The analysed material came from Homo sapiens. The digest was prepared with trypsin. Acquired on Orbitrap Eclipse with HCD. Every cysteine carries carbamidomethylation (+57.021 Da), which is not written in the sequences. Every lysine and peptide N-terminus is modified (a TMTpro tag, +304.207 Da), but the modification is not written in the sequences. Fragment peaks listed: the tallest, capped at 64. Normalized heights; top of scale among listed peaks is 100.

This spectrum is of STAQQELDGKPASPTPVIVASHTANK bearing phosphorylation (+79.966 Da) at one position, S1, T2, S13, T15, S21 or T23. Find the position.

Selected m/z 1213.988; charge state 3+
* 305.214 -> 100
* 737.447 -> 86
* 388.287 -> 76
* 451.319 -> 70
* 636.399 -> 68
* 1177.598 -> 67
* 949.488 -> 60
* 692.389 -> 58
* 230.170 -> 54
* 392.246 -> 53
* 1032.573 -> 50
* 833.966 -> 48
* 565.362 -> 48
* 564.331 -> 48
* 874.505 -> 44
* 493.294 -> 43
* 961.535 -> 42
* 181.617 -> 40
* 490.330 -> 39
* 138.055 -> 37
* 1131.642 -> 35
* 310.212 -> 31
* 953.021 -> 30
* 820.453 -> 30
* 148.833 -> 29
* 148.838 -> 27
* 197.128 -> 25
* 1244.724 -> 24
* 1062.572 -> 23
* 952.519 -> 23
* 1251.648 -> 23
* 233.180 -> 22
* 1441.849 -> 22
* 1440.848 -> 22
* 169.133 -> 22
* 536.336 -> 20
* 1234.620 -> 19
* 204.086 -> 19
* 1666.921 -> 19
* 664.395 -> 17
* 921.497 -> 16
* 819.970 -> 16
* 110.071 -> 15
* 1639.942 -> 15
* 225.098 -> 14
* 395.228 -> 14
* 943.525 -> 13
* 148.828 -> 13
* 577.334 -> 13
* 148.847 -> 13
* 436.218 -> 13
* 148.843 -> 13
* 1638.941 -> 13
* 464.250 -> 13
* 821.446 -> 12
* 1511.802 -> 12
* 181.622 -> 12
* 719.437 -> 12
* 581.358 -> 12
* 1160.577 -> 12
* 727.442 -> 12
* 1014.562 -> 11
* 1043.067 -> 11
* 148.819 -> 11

The modification lies on S13, hence STAQQELDGKPAS(+79.97)PTPVIVASHTANK. y13++ at 819.970 and y13 at 1638.941: consistent with S13, not with T15. The modification must be on S13, not on S21, to fit y7 at 1032.573, y8 at 1131.642 and y9 at 1244.724. The fragment evidence, y4 at 737.447, y5 at 874.505 and y7 at 1032.573, agrees with S13 but not with T23.

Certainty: 99%
Assignments: immonium H (110.071), int. PV-CO (169.133), int. PV (197.128), int. SH (225.098), cleaved tag (305.214), int. PVI (310.212), b1 (392.246), int. PTPV (395.228), y1 (451.319), int. GK (490.330), b2 (493.294), a3 (536.336), b3 (564.331), y2 (565.362), y3 (636.399), a4 (664.395), b4 (692.389), y4-H2O (719.437), y4 (737.447), y13++ (819.970), b5 (820.453), b10++ (833.966), y5 (874.505), a6 (921.497), y6-H2O (943.525), b6 (949.488), b13-H3PO4++ (952.519), b13-H3PO4++ isotope (953.021), y6 (961.535), y7-H2O (1014.562), y7 (1032.573), b7 (1062.572), y8 (1131.642), b8-NH3 (1160.577), b8 (1177.598), b9 (1234.620), y9 (1244.724), y11 (1440.848), y11 isotope (1441.849), y13 (1638.941), y13 isotope (1639.942), b10 (1666.921)